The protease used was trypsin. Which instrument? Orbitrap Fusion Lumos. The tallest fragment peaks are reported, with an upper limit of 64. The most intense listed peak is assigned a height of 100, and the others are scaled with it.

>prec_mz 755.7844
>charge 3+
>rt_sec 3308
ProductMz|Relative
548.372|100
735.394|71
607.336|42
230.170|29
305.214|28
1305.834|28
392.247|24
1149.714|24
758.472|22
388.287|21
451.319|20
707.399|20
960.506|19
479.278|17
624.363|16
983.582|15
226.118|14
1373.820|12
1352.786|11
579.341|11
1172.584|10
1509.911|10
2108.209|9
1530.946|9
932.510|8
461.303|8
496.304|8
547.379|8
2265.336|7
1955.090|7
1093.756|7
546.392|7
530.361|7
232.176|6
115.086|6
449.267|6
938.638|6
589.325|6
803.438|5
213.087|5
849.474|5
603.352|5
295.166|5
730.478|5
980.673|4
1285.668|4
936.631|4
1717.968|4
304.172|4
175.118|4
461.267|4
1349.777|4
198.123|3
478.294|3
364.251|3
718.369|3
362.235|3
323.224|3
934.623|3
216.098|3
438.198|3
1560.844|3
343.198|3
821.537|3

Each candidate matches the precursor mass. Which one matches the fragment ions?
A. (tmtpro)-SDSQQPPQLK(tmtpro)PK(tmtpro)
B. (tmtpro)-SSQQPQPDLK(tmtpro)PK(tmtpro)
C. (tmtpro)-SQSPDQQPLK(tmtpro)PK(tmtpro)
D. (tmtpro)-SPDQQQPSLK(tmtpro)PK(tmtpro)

(B)

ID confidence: 0.99
Interpreted peaks: 548.37 y2, 735.39 b4, 607.34 b3, 305.21 intact tag, 1305.83 y6, 392.25 b1, 758.47 internal-PDLK(tmtpro), 451.32 y1, 707.40 a4, 960.51 b6, 479.28 b2, 983.58 internal-PQPDLK(tmtpro), 226.12 internal-QP, 579.34 a3, 1172.58 b8, 1530.95 y8, 932.51 a6, 547.38 y4^2, 2265.34 precursor, 1093.76 y4, 546.39 internal-LK(tmtpro), 530.36 y2-18, 589.33 b3-18, 213.09 internal-PD, 980.67 y3, 1285.67 b9, 1717.97 b10, 461.27 b2-18, 198.12 internal-QP-28, 364.25 a1, 718.37 b4-17, 216.10 internal-SQ, 438.20 internal-PQPD